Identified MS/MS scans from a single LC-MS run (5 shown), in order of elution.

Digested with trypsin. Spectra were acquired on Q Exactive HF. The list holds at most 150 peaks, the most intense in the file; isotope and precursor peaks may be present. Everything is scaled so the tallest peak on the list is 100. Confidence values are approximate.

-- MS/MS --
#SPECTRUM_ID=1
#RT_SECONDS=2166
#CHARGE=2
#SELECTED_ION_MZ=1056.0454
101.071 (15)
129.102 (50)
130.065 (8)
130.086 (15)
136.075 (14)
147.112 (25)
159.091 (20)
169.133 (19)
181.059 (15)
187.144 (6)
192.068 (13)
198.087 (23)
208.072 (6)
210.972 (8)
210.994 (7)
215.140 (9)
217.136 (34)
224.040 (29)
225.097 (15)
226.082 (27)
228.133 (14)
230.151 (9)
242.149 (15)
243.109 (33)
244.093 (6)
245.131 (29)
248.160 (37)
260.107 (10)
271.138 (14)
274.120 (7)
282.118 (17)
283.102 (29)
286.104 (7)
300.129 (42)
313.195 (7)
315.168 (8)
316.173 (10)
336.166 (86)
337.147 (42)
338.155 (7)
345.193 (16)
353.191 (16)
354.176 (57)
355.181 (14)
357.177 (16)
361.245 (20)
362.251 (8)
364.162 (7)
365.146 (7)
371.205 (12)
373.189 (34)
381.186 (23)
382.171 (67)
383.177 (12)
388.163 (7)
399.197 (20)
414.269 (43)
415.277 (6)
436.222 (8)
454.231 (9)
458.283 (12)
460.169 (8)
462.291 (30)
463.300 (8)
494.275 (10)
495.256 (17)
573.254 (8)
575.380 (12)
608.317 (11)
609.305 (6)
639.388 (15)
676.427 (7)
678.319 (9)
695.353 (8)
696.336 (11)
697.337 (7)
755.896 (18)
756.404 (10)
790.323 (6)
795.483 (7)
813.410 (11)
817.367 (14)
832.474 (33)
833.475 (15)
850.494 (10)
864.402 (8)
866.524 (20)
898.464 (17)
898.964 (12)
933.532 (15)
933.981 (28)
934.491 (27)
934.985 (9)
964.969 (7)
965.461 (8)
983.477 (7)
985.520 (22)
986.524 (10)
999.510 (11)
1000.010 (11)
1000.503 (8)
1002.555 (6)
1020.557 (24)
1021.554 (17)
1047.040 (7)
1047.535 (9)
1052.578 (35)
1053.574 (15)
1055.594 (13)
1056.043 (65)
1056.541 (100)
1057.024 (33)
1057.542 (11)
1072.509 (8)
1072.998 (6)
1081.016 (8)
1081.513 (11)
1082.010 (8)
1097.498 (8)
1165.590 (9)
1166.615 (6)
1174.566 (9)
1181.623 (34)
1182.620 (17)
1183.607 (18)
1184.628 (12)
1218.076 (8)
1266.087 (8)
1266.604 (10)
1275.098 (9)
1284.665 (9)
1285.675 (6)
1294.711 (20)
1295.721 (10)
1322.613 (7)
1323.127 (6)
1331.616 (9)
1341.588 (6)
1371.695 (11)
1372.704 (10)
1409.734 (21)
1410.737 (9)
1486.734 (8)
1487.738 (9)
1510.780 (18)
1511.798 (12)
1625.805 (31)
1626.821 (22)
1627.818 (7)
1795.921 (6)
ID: IMAGIDTDIEGEARPQPGIK (prob. 0.99)
Mods: none
Monoisotopic mass: 2110.0729 Da
Mass error: +1.6 ppm
Peak annotations:
prec++ 13C: 1056.541
prec++: 1056.043
y1-H2O+: 129.102
y4+: 414.269
y10+: 1052.578
b4+: 373.189
y11+: 1181.623
a2+: 217.136
y15+: 1625.805
b2+: 245.131
y18++: 933.981
y18++ 13C: 934.491
y1+: 147.112
y15+ 13C: 1626.821
y13+: 1409.734
y8+: 866.524
y12+: 1294.711
y14+: 1510.780
y14++: 755.896
y17++: 898.464
y11+ 13C: 1182.620
a4+: 345.193
internal AGID: 357.177
y10+ 13C: 1053.574
immonium Q: 101.071
internal AGI: 242.149
y6+: 639.388
y1-NH3+: 130.086
b8+: 817.367
y17++ 13C: 898.964
y19++: 999.510
y19++ 13C: 1000.010
y15++: 813.410
y12+ 13C: 1295.721
y14++ 13C: 756.404
internal MAG: 260.107
b3+: 316.173
y13+ 13C: 1410.737
y18++ 13C2: 934.985
prec-H2O++ 13C: 1047.535
y19++ 13C2: 1000.503
prec-H2O++: 1047.040
y7+: 795.483
y15+ 13C2: 1627.818
y4+ 13C: 415.277
y17+: 1795.921

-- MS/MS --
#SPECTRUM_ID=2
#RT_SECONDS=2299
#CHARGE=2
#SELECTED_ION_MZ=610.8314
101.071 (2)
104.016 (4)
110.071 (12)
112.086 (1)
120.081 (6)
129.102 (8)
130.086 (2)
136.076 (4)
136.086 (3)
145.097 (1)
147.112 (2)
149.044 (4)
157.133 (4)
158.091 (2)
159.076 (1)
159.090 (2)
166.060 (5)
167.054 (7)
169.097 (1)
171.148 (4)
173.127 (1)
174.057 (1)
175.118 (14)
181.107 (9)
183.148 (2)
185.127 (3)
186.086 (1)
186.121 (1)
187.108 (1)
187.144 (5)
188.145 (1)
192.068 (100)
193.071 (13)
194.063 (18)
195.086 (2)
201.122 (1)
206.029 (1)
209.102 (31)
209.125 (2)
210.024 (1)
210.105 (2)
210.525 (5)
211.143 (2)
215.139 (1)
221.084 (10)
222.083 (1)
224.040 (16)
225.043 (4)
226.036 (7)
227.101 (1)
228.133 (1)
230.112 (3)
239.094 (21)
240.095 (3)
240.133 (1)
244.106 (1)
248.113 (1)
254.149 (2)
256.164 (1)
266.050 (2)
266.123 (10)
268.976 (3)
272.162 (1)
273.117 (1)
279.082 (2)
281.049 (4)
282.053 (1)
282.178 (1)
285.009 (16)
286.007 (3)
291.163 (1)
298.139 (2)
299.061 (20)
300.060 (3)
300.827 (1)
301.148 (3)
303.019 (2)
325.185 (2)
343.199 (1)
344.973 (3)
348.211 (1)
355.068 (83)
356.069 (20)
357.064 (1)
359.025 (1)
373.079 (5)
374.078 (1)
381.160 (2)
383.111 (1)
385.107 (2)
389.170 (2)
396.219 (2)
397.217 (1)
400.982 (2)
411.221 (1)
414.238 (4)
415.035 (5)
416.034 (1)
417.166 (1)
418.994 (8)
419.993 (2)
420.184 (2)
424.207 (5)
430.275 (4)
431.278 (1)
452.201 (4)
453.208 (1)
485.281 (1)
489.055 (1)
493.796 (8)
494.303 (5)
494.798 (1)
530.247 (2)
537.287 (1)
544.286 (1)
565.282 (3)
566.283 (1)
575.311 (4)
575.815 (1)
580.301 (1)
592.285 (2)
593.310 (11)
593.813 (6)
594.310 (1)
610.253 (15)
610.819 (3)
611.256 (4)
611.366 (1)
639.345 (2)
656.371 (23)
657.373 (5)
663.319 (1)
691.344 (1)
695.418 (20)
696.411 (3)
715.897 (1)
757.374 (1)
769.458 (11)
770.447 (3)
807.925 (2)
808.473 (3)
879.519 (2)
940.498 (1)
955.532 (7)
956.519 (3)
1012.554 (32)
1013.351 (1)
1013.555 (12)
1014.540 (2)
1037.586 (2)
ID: AHGWLPEALAR (prob. 0.99)
Mods: none
Monoisotopic mass: 1219.6462 Da
Mass error: +1.7 ppm
Peak annotations:
y9+: 1012.554
b2+: 209.102
y6+: 656.371
y1+: 175.118
y9+ 13C: 1013.555
immonium H: 110.071
y7+: 769.458
b3+: 266.123
a2+: 181.107
y8+: 955.532
y6+ 13C: 657.373
a4+: 424.207
y10++: 575.311
y4+: 430.275
b4+: 452.201
b5+: 565.282
y1-NH3+: 158.091
immonium W: 159.090
b2+ 13C: 210.105
internal PEA: 298.139
y6-NH3+: 639.345
internal LPEA: 411.221
y4+ 13C: 431.278
y10++ 13C: 575.815
immonium R-NH3: 112.086
b5+ 13C: 566.283
b3-H2O+: 248.113
b4+ 13C: 453.208
internal ALA: 256.164
a5+: 537.287

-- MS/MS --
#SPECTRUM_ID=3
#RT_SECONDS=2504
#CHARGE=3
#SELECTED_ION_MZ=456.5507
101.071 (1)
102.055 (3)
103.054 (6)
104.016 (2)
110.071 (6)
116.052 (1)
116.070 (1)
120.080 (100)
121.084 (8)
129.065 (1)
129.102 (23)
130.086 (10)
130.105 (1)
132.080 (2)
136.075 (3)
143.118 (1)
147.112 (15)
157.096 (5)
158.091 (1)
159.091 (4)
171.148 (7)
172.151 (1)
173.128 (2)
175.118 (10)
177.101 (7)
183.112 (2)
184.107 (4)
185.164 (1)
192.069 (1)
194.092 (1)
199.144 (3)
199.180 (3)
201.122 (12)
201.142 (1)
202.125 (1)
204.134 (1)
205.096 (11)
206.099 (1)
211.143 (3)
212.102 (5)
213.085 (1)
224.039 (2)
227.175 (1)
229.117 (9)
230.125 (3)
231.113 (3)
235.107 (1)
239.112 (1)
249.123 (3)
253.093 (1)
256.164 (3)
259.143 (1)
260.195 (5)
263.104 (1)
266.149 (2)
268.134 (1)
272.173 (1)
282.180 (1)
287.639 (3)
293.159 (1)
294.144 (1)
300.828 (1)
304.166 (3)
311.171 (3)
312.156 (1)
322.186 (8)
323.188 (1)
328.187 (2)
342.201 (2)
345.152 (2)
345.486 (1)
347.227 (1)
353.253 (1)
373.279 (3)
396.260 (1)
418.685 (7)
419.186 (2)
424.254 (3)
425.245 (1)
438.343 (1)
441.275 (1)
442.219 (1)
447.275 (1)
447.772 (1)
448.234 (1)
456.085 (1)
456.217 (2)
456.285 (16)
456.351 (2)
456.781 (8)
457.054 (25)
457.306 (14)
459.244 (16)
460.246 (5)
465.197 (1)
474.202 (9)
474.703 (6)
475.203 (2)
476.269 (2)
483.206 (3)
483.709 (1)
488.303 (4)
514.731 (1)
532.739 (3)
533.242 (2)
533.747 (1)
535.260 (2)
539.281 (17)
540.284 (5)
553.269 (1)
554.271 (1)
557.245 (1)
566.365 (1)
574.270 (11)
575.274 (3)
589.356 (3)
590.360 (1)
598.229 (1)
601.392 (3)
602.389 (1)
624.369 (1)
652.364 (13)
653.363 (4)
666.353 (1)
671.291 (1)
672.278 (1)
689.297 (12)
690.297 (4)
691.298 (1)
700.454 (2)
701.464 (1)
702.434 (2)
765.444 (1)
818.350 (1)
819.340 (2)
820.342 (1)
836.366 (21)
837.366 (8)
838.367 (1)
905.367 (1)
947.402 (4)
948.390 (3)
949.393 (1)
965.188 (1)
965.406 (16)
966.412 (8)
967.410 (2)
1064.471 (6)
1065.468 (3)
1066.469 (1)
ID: FGVVEFDDHFR (prob. 0.99)
Mods: none
Monoisotopic mass: 1366.6306 Da
Mass error: -0.2 ppm
Peak annotations:
immonium F: 120.080
internal GV-CO: 129.102
y6+: 836.366
y7+: 965.406
y3+: 459.244
internal VE-CO: 201.122
y5+: 689.297
b2+: 205.096
y4+: 574.270
y1+: 175.118
y7-H2O++: 474.202
internal VE: 229.117
y7+ 13C: 966.412
y6+ 13C: 837.366
immonium F 13C: 121.084
y2+: 322.186
y6++: 418.685
internal VV-CO: 171.148
a2+: 177.101
immonium H: 110.071
y8+: 1064.471
y7-H2O++ 13C: 474.703
internal GV: 157.096
y3+ 13C: 460.246
y7-H2O+: 947.402
y5+ 13C: 690.297
internal VV: 199.144
y7++: 483.206
y8++: 532.739
internal GVV: 256.164
y3++: 230.125
b3+: 304.166
immonium E: 102.055
y4++: 287.639
y8+ 13C: 1065.468
y4+ 13C: 575.274
y8++ 13C: 533.242
y6++ 13C: 419.186
y7+ 13C2: 967.410
y6-NH3+: 819.340
y5++: 345.152
y7-H2O++ 13C2: 475.203
internal VVE: 328.187
y6+ 13C2: 838.367
y7++ 13C: 483.709
b2+ 13C: 206.099
internal VV-CO 13C: 172.151
internal GV-CO 13C: 130.105
y4-NH3+: 557.245
y8++ 13C2: 533.747
internal VE-CO 13C: 202.125
y8+ 13C2: 1066.469
y5-H2O+: 671.291
y6-NH3+ 13C: 820.342
internal DH: 253.093
y6-H2O+: 818.350
y3-NH3+: 442.219
y5+ 13C2: 691.298
y2+ 13C: 323.188
y1-NH3+: 158.091

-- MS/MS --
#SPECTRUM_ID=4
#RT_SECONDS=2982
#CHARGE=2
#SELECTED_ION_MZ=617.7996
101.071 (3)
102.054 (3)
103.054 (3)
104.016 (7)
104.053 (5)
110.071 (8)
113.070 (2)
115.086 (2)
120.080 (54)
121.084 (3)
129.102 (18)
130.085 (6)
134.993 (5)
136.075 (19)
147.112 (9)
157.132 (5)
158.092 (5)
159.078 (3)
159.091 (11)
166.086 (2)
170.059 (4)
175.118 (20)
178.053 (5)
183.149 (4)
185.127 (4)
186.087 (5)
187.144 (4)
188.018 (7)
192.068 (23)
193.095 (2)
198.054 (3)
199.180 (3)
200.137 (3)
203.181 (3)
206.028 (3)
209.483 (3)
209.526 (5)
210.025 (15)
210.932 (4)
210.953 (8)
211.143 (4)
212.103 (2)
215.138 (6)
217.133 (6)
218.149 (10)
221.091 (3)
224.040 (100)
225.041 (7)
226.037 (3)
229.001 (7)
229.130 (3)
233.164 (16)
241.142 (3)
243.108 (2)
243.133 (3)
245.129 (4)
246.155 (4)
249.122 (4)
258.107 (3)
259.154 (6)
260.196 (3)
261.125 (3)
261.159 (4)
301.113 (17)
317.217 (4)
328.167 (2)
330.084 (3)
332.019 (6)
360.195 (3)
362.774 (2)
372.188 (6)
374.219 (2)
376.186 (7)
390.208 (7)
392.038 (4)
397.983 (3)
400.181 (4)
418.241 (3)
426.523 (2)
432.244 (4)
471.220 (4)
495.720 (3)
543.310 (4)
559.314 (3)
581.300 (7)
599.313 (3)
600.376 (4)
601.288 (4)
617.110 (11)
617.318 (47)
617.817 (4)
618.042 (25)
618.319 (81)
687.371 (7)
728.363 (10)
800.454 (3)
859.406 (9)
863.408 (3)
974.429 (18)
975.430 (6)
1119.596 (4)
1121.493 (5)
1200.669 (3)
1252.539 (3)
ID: IFDMFYTAAR (prob. 0.99)
Mods: none
Monoisotopic mass: 1233.5852 Da
Mass error: -0.5 ppm
Peak annotations:
immonium F: 120.080
y1+: 175.118
immonium Y: 136.075
y8+: 974.429
a2+: 233.164
y6+: 728.363
y7+: 859.406
y5+: 581.300
b3+: 376.186
y8+ 13C: 975.430
y9+: 1121.493
y1-NH3+: 158.092
immonium M: 104.053
y2+: 246.155
b2+: 261.159
y4+: 418.241
immonium F 13C: 121.084
y2-NH3+: 229.130

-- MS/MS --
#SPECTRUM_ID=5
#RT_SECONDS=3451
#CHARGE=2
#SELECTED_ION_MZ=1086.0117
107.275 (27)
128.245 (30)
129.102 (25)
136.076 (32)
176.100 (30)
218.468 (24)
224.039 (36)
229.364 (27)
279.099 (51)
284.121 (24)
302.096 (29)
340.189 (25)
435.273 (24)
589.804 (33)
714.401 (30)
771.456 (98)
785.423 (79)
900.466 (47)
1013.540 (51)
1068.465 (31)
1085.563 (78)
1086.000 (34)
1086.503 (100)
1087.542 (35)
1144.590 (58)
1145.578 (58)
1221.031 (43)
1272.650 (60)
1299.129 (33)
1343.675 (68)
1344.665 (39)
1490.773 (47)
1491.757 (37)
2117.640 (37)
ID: YDVSSEFAQMLDAHAAFLR (prob. 0.99)
Mods: none
Monoisotopic mass: 2170.0153 Da
Mass error: -3.0 ppm
Peak annotations:
y12+: 1343.675
y11+: 1272.650
y10+: 1144.590
y9+: 1013.540
b2+: 279.099
y13+: 1490.773
y8+: 900.466
immonium Y: 136.076
y6+: 714.401
y3+: 435.273